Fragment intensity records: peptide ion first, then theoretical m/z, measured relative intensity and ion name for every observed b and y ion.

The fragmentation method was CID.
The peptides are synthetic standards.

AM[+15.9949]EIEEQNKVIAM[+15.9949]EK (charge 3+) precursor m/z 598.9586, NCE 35
Mz 212.099 Int 1 <y3^2>
Mz 219.080 Int 56 <b2>
Mz 276.155 Int 4 <y2>
Mz 304.160 Int 3 <y5^2>
Mz 348.122 Int 53 <b3>
Mz 417.741 Int 9 <y7^2>
Mz 423.191 Int 8 <y3>
Mz 461.206 Int 42 <b4>
Mz 474.763 Int 15 <y8^2>
Mz 494.228 Int 63 <y4>
Mz 538.792 Int 31 <y9^2>
Mz 545.248 Int 30 <b9^2>
Mz 590.249 Int 99 <b5>
Mz 594.782 Int 3 <b10^2>
Mz 603.313 Int 12 <y10^2>
Mz 607.312 Int 87 <y5>
Mz 651.324 Int 11 <b11^2>
Mz 667.835 Int 260 <y11^2>
Mz 706.380 Int 47 <y6>
Mz 719.292 Int 11 <b6>
Mz 724.377 Int 319 <y12^2>
Mz 760.360 Int 3 <b13^2>
Mz 788.898 Int 1000 <y13^2>
Mz 824.881 Int 7 <b14^2>
Mz 834.475 Int 6 <y7>
Mz 847.350 Int 9 <b7>
Mz 862.416 Int 14 <y14^2>
Mz 948.518 Int 3 <y8>
Mz 961.393 Int 6 <b8>
Mz 1076.577 Int 1 <y9>
Mz 1089.488 Int 6 <b9>
Mz 1188.557 Int 3 <b10>
Mz 1205.620 Int 1 <y10>
Mz 1301.641 Int 1 <b11>
Mz 1576.789 Int 1 <y13>

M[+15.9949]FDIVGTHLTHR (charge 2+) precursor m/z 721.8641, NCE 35
Mz 295.111 Int 136 <b2>
Mz 312.178 Int 77 <y2>
Mz 382.712 Int 7 <y6^2>
Mz 410.138 Int 302 <b3>
Mz 411.222 Int 96 <y7^2>
Mz 413.226 Int 281 <y3>
Mz 459.213 Int 60 <b8^2>
Mz 460.757 Int 30 <y8^2>
Mz 517.299 Int 178 <y9^2>
Mz 523.222 Int 218 <b4>
Mz 526.310 Int 171 <y4>
Mz 566.279 Int 19 <b10^2>
Mz 574.812 Int 182 <y10^2>
Mz 622.291 Int 150 <b5>
Mz 648.346 Int 52 <y11^2>
Mz 663.369 Int 310 <y5>
Mz 679.312 Int 58 <b6>
Mz 764.416 Int 142 <y6>
Mz 780.360 Int 38 <b7>
Mz 821.438 Int 1000 <y7>
Mz 917.419 Int 75 <b8>
Mz 920.506 Int 577 <y8>
Mz 1030.503 Int 122 <b9>
Mz 1033.590 Int 217 <y9>
Mz 1131.550 Int 81 <b10>
Mz 1148.617 Int 93 <y10>
Mz 1268.609 Int 118 <b11>
Mz 1295.686 Int 16 <y11>

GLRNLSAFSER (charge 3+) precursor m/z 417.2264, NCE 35
Mz 171.113 Int 134 <b2>
Mz 175.119 Int 146 <y1>
Mz 196.100 Int 8 <y3^2>
Mz 221.132 Int 8 <b4^2>
Mz 269.635 Int 721 <y4^2>
Mz 277.674 Int 55 <b5^2>
Mz 304.162 Int 105 <y2>
Mz 305.153 Int 93 <y5^2>
Mz 321.190 Int 382 <b6^2>
Mz 327.214 Int 29 <b3>
Mz 348.669 Int 161 <y6^2>
Mz 356.709 Int 848 <b7^2>
Mz 391.194 Int 567 <y3>
Mz 430.243 Int 223 <b8^2>
Mz 441.257 Int 39 <b4>
Mz 462.233 Int 55 <y8^2>
Mz 473.759 Int 71 <b9^2>
Mz 538.262 Int 1000 <y4>
Mz 538.280 Int 1000 <b10^2>
Mz 540.283 Int 267 <y9^2>
Mz 554.341 Int 93 <b5>
Mz 596.825 Int 43 <y10^2>
Mz 609.299 Int 398 <y5>
Mz 641.373 Int 104 <b6>
Mz 696.331 Int 42 <y6>
Mz 712.410 Int 263 <b7>
Mz 859.478 Int 6 <b8>